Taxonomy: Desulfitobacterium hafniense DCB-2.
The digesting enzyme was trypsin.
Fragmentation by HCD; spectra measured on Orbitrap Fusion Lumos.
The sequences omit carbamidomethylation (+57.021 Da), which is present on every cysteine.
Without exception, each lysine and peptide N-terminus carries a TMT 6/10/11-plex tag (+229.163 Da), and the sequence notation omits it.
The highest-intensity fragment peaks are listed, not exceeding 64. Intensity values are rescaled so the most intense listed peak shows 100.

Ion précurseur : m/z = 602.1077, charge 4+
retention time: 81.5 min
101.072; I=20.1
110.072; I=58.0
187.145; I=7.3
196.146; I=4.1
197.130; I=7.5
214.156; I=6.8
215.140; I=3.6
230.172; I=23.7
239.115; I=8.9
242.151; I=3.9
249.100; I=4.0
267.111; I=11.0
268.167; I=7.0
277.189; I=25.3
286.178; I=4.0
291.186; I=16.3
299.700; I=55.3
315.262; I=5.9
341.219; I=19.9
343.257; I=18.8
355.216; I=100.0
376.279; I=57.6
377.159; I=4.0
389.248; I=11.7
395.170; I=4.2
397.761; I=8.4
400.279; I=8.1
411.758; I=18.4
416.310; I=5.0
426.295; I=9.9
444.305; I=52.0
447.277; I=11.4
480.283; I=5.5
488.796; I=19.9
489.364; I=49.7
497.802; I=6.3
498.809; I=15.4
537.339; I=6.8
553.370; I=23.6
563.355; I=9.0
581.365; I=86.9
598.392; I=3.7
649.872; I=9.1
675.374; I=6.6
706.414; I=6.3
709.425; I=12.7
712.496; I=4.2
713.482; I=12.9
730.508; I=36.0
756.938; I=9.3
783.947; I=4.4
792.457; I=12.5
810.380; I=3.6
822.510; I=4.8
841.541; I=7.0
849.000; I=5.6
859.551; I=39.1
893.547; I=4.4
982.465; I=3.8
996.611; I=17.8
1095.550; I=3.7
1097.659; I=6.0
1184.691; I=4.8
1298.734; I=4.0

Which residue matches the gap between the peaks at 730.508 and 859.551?
It works out to 129.043, which fits glutamate (E) (residue mass 129.043).

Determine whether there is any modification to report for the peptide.
No modifications to list.

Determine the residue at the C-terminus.
Lysine (K).

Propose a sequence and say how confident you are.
{"LTHQLATLNSTHEQLIK": 0.99}

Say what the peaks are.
{"imm Q": 101.072, "imm H": 110.072, "internal-TL-CO": 187.145, "internal-TL-H2O": 197.130, "internal-QL-CO": 214.156, "internal-TL": 215.140, "whole tag": 230.172, "internal-TH": 239.115, "internal-QL": 242.151, "internal-HE-H2O": 249.100, "internal-HE": 267.111, "internal-LAT-H2O": 268.167, "internal-LAT": 286.178, "b3++": 291.186, "a1": 315.262, "b1": 343.257, "b4++": 355.216, "y1": 376.279, "internal-HEQ-H2O": 377.159, "internal-HEQ": 395.170, "b5++": 411.758, "a2": 416.310, "b2-H2O": 426.295, "b2": 444.305, "b6++": 447.277, "b7-H2O++": 488.796, "y2": 489.364, "b7++": 497.802, "y6++": 498.809, "a3": 553.370, "b3-H2O": 563.355, "b3": 581.365, "y9++": 649.872, "y10++": 706.414, "b4": 709.425, "y4-H2O": 712.496, "y4-NH3": 713.482, "y4": 730.508, "y11++": 756.938, "y12-NH3++": 783.947, "y12++": 792.457, "b5": 822.510, "y5-H2O": 841.541, "y13++": 849.000, "y5": 859.551, "b6": 893.547, "y6": 996.611, "y7": 1097.659, "y8": 1184.691, "y9": 1298.734}

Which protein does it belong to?
Chromosome partition protein Smc (smc, B8FRR8), residues 411 to 427.

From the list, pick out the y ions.
y1, y2, y4, y5, y6, y7, y8, y9, y10, y11, y12 and y13.

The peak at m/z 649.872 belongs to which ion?
The signal at m/z 649.872 is annotated y9++: the last 9 residues (NSTHEQLIK), charge 2+.